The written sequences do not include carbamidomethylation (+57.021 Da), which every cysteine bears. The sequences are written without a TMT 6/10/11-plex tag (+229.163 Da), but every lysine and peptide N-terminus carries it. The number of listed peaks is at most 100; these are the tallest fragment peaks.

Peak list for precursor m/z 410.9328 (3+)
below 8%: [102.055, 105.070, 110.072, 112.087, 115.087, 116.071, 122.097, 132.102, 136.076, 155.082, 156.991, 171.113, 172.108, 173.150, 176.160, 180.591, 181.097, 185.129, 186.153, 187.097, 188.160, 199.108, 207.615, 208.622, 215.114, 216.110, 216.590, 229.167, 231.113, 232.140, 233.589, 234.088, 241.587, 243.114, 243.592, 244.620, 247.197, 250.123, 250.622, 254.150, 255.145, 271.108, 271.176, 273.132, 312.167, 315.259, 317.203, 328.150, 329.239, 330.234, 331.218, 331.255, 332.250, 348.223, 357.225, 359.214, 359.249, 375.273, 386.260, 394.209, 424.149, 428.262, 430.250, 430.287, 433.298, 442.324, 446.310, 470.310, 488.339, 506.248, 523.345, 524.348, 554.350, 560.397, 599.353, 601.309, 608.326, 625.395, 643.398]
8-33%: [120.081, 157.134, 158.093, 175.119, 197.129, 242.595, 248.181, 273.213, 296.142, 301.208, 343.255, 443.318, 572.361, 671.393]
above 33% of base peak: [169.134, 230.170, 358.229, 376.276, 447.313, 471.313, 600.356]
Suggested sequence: AGLEALAK [secure, 99%]
Modified residues: only the fixed ones
Matched intensity: 61%
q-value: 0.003
Source protein: Light harvesting protein (Lhcf21_1, R1CGG7)
Location: 23-30
Protein's organism: Emiliania huxleyi
Residues whose order the peaks leave open: none
Fragment assignments: 102.055 (E immonium), 157.134 (internal-AL-CO), 171.113 (internal-GL), 185.129 (internal-AL), 230.170 (cleaved tag), 273.213 (a1+), 301.208 (b1+), 330.234 (a2+), 358.229 (b2+), 359.249 (y1-NH3+), 376.276 (y1+), 430.287 (y2-NH3+), 443.318 (a3+), 447.313 (y2+), 471.313 (b3+), 560.397 (y3+), 572.361 (a4+), 600.356 (b4+), 643.398 (a5+), 671.393 (b5+)

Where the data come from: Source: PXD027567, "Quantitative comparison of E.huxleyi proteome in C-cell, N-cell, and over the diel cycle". Sample from Emiliania huxleyi. The protein sample was treated with trypsin for digestion. The measurements used Q Exactive HF as the mass spectrometer and HCD for fragmentation.